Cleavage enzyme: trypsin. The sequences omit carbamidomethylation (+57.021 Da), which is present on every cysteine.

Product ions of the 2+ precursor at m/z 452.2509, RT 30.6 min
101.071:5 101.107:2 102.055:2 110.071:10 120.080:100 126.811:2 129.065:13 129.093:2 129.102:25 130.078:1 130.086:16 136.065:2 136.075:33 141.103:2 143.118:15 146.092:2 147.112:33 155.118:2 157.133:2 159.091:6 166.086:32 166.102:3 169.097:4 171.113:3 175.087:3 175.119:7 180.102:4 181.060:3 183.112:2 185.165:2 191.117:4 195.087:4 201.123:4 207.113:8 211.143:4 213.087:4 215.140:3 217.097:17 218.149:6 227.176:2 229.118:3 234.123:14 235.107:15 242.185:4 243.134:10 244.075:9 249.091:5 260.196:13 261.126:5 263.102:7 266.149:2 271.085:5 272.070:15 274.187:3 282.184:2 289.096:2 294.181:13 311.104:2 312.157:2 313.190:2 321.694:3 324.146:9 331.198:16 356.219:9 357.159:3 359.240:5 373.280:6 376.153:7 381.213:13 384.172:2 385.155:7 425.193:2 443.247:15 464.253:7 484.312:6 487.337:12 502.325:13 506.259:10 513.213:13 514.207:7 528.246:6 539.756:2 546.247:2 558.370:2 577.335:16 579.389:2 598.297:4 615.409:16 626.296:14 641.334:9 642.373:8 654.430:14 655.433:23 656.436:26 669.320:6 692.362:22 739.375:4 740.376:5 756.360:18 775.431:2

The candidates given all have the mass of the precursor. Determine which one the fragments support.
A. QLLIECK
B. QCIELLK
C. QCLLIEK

Answer: B
b and y ions with a match: 2 for A, 7 for B and 5 for C.

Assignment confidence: 0.99
Interpreted peaks: y_1 147.112; y_2 260.196; y_3 373.280; y_4 502.325; y_5 615.409; y_6 775.431; b_2 289.096; y_1-H2O 129.102; y_1-NH3 130.086; y_2-H2O 242.185; y_4-H2O 484.312; b_2-H2O 271.085; b_2-NH3 272.070; b_3-H2O 384.172; b_3-NH3 385.155; b_4-H2O 513.213; b_5-H2O 626.296; b_6-H2O 739.375; a_1 101.071; parent-H2O++ 443.247; IEL internal 356.219; immonium K 101.107; immonium E 102.055